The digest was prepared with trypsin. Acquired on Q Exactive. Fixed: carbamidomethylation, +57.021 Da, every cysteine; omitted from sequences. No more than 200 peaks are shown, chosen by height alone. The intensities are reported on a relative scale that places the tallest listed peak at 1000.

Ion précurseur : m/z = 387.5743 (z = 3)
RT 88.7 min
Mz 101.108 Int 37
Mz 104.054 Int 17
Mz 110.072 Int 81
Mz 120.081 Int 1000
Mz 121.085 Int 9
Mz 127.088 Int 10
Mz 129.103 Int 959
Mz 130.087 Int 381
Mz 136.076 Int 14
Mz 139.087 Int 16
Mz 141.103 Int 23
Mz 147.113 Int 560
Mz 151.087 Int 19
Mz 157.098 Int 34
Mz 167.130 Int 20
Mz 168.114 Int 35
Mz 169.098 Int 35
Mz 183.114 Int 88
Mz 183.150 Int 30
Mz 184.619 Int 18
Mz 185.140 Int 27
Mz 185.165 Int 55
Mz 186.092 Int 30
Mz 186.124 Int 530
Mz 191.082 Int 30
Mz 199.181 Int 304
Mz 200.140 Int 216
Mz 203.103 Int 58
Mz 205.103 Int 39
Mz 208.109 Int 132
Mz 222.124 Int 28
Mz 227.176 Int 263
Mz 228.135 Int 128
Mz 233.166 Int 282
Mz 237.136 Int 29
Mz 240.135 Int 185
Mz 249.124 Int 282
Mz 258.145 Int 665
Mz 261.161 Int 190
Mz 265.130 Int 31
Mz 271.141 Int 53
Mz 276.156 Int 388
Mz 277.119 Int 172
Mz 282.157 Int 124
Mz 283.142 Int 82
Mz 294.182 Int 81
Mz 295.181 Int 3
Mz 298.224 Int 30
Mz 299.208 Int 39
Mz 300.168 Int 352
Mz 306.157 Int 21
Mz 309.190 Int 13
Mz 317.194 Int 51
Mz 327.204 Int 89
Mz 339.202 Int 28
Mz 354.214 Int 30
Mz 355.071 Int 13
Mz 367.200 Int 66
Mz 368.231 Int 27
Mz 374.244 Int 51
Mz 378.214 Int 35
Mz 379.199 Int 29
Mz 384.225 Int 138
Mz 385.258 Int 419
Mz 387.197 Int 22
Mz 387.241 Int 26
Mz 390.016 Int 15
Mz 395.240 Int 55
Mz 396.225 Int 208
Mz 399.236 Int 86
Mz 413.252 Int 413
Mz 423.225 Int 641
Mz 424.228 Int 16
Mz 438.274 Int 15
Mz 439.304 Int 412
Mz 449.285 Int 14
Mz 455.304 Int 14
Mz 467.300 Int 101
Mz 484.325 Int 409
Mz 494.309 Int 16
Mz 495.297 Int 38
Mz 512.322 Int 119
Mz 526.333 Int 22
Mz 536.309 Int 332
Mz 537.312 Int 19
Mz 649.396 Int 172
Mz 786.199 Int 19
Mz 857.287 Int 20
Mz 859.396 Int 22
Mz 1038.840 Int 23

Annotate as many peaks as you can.
- 147.113: y1
- 276.156: y2
- 423.225: y3
- 536.309: y4
- 649.396: y5
- 186.124: b2
- 300.168: b3
- 413.252: b4
- 512.322: b5
- 129.103: y1-H2O
- 130.087: y1-NH3
- 258.145: y2-H2O
- 168.114: b2-H2O
- 169.098: b2-NH3
- 282.157: b3-H2O
- 283.142: b3-NH3
- 395.240: b4-H2O
- 396.225: b4-NH3
- 494.309: b5-H2O
- 495.297: b5-NH3
- 385.258: a4
- 484.325: a5
- 199.181: LL-CO internal
- 200.140: NI-CO internal
- 227.176: LL internal
- 228.135: NI internal
- 233.166: LF-CO internal
- 249.124: FE-CO internal
- 261.161: LF internal
- 277.119: FE internal
- 327.204: NIV internal
- 374.244: LLF internal
- 101.108: immonium K
- 120.081: immonium F
- 121.085: immonium F isotope
- 424.228: y3 isotope
- 537.312: y4 isotope

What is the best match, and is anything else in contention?
GKNIVLLFEK
How sure: 0.99

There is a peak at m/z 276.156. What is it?
The ion y2 accounts for m/z 276.156: the last 2 residues (EK), charge 1+.